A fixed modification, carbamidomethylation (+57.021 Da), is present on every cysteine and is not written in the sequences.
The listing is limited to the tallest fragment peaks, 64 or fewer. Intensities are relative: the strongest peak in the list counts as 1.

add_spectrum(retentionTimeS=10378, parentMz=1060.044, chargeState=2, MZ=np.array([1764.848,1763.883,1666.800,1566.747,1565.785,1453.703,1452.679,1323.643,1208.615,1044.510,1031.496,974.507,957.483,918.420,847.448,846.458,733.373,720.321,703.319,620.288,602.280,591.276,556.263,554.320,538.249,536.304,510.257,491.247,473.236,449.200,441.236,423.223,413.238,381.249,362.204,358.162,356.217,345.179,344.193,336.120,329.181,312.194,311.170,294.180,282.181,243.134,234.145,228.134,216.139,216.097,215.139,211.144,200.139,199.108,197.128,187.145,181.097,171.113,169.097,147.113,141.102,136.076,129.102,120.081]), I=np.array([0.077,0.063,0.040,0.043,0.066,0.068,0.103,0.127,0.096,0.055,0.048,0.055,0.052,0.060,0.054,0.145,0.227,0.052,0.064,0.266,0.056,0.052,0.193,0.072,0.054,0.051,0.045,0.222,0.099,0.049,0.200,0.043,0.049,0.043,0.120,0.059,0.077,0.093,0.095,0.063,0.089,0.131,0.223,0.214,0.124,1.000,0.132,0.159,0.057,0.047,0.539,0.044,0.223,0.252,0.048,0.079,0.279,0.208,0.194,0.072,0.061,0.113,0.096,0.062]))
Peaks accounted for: 147.113 is y1 +K; 234.145 is y2 +S; 362.204 is y3 +Q; 491.247 is y4 +E; 620.288 is y5 +E; 733.373 is y6 +L; 846.458 is y7 +L; 974.507 is y8 +Q; 1208.615 is y10 +FS; 1323.643 is y11 +D; 1452.679 is y12 +E; 1763.883 is y15 +PTL; 243.134 is b2 +LE; 356.217 is b3 +I; 554.320 is b5 +PT; 129.102 is y1-18; 344.193 is y3-18; 345.179 is y3-17; 473.236 is y4-18; 602.280 is y5-18; 957.483 is y8-17; 536.304 is b5-18; 215.139 is a2; 171.113 is internal PT-28; 181.097 is internal PT-18; 199.108 is internal PT; 211.144 is internal IP; 216.097 is internal SQ; 294.180 is internal IPT-18; 311.170 is internal SQL-18; 312.194 is internal IPT; 329.181 is internal SQL; 358.162 is internal LED; 441.236 is internal EIPT; 556.263 is internal PTLED; 120.081 is F immonium
Peptide matches: {"LEIPTLEDFSQLLEEQSK": "99%"}
Modifications: none
Elemental formula: C94H151N21O34
Bonds covered: 14 of 17
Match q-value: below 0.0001
Observed mass: 2118.073 Da
Order not shown by the fragments: L1-E2, P4-T5, F9-S10

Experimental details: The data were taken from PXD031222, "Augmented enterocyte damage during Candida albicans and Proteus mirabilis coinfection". The study covers Candida albicans and Proteus mirabilis HI4320. Recorded for this sample: strain: HI4320; medium: KBM cell culture medium; treatment: none (unconditioned medium); time: 5 h. Protease for the digest: trypsin. Data acquired on Q Exactive HF.